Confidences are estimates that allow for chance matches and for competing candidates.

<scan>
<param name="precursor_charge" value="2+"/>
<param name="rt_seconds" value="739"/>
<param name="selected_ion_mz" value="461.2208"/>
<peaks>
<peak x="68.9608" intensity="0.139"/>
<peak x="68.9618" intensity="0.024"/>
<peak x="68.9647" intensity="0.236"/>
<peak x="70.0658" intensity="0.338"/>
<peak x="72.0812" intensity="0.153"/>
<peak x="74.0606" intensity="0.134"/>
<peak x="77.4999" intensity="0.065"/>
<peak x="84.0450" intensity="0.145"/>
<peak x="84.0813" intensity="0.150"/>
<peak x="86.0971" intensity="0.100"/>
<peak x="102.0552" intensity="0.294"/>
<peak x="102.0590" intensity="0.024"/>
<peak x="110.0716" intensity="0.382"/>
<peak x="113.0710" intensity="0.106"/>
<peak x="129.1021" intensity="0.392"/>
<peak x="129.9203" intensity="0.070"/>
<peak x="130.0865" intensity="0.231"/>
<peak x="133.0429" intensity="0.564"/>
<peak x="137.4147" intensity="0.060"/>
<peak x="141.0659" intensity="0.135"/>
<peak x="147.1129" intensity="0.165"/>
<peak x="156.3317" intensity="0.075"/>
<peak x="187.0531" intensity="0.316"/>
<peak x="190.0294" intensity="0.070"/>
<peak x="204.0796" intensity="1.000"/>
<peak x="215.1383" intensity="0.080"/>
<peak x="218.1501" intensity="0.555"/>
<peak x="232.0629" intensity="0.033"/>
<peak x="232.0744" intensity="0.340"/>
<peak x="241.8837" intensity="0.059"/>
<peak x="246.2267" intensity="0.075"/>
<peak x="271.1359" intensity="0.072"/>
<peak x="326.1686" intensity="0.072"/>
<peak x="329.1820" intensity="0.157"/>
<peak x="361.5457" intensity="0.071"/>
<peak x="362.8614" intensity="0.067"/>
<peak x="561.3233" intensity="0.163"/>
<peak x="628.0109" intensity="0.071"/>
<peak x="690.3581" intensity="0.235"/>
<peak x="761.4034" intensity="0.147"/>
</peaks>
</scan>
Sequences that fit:
#1 C[Carbamidomethyl]AETLEAK (confident, 99%)
Mods: carbamidomethylation on C1
Molecular formula: C37H64N10O15S
Matched intensity: 64%
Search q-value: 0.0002
Protein match: NAD(P)-binding domain-containing protein (PTTT1_LOCUS31397, A0A8J9SAC1)
Position in protein: 77-84
Organism: Phaeodactylum tricornutum
Assigned peaks: 147.1129 [y(1)] | 218.1501 [y(2)] | 561.3233 [y(5)] | 690.3581 [y(6)] | 761.4034 [y(7)] | 232.0744 [b(2)] | 129.1021 [y(1)-H2O] | 130.0865 [y(1)-NH3] | 329.1820 [y(3)-H2O] | 133.0429 [a(1)] | 204.0796 [a(2)] | 215.1383 [internal TL] | 74.0606 [T immonium] | 84.0450 [E-H2O immonium] | 84.0813 [K-NH3 immonium] | 86.0971 [L/I immonium] | 102.0552 [E immonium]

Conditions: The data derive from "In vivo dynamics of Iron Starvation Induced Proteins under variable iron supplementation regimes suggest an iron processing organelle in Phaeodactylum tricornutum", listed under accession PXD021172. Sample: Phaeodactylum tricornutum. Conditions of this sample: material: cells. Proteolysis was carried out with trypsin. Instrument of acquisition: Q Exactive Plus.